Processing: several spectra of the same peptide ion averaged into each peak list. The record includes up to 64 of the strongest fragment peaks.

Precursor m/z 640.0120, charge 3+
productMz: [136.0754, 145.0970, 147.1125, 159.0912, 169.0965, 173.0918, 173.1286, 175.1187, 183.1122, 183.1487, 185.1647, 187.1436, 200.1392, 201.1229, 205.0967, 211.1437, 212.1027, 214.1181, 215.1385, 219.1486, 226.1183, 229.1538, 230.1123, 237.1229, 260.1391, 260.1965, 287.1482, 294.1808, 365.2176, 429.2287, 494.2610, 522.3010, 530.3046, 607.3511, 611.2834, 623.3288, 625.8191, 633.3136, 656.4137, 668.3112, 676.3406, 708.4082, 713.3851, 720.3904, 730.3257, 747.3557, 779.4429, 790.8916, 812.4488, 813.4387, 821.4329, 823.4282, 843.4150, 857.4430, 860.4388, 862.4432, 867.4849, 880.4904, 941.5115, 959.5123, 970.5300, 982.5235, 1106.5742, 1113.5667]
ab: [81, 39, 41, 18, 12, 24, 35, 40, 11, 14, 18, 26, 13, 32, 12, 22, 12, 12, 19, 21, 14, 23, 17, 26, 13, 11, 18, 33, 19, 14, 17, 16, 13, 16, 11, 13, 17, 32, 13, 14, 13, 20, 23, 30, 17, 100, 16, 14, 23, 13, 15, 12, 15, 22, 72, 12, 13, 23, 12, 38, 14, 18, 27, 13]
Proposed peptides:
1. EKLDNLVFVINCNLQR (prob. 99%)
Mods: none; Molecular formula: C84H140N24O25S; Monoisotopic mass: 1917.0142 Da; Intensity explained: 30%; Bond coverage: 8 of 15; Protein: Pyruvate dehydrogenase E1 component (aceE, P0AFG8); Position in protein: 249-264; Species: Escherichia coli; Residues whose order the peaks leave open: E1-L6, N13-Q15
Identified fragments: 747.3557 y6, 860.4388 y7, 175.1187 y1, 959.5123 b8, 633.3136 y5, 1106.5742 y9, 812.4488 b7, 713.3851 b6, 730.3257 y6-NH3, 843.4150 y7-NH3, 813.4387 b7 13C, 530.3046 y4, 941.5115 b8-H2O

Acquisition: Sample source (organism): Escherichia coli. Fragmentation | HCD.